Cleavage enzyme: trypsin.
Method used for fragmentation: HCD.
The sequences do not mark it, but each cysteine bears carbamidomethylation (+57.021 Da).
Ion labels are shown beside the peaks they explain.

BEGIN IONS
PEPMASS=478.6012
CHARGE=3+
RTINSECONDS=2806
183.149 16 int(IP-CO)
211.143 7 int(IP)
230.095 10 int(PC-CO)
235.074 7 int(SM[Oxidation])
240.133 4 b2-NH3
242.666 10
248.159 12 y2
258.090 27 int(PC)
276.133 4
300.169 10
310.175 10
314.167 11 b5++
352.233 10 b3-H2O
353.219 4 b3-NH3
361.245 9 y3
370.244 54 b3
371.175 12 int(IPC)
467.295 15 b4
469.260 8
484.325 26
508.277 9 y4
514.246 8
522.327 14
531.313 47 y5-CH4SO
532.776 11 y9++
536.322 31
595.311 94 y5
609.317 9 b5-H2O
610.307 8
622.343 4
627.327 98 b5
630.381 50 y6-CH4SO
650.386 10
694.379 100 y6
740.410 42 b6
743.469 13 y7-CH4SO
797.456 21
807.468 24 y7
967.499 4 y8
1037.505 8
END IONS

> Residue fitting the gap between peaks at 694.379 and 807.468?
The gap amounts to 113.089; the matching residue is leucine or isoleucine (L/I) at residue mass 113.084.

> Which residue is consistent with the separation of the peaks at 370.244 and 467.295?
The residue matching the gap of 97.051 is proline (P), residue mass 97.053.

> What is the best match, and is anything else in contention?
KQIPCIVSM[Oxidation]LTK
Probability: 99%